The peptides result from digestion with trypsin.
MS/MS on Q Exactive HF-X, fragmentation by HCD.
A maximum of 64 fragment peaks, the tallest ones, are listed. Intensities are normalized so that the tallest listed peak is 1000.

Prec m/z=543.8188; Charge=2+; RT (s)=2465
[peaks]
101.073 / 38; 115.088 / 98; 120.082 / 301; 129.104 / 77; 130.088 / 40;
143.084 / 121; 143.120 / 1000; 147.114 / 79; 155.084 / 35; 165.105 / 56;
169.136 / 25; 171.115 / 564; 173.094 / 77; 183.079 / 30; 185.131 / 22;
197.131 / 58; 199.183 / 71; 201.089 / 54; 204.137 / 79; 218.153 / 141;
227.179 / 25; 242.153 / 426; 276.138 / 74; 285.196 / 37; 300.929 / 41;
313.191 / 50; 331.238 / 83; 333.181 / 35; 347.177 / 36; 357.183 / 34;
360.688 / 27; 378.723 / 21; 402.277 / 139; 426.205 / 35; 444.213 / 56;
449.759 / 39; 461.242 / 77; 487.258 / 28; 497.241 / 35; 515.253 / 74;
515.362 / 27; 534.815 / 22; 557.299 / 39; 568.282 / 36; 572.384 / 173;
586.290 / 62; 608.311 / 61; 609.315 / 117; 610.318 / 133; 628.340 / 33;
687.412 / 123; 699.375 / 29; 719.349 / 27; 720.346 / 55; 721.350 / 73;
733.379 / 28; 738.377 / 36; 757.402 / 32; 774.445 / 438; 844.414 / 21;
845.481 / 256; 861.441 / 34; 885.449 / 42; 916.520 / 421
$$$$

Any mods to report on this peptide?
Yes. Modification entry: deamidation on N6.

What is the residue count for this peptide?
12 residues.

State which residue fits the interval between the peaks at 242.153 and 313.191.
The residue matching the gap of 71.038 is alanine (A), residue mass 71.037.

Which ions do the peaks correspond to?
mz,ion
115.088,internal AA-CO
129.104,y1-H2O
130.088,y1-NH3
143.084,internal AA
143.120,a2
147.114,y1
171.115,b2
185.131,internal IA
218.153,y2
242.153,b3
285.196,a4
313.191,b4
331.238,y3
357.183,internal N[+0.9840]GIA
378.723,y8-H2O 2+
402.277,y4
449.759,y10-H2O 2+
487.258,a6
497.241,b6-H2O
515.253,b6
515.362,y5
534.815,parent-H2O 2+
572.384,y6
687.412,y7
774.445,y8
845.481,y9
916.520,y10

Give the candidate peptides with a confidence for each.
GIAASN[+0.9840]GIAIAK
Posterior probability: 99%
Close rivals: n/a

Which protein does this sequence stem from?
Phosphoenolpyruvate-protein phosphotransferase (ptsP, A0AB35G1P4, Leuconostoc gelidum), residues 7 to 18 (shared; other genes: 1).

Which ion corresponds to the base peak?
What appears at m/z 143.120 is a2, namely the first 2 residues (GI), charge 1+, minus CO.

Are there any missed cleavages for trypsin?
Zero missed sites.

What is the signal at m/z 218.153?
Identity of m/z 218.153: y2 - the last 2 residues (AK), charge 1+.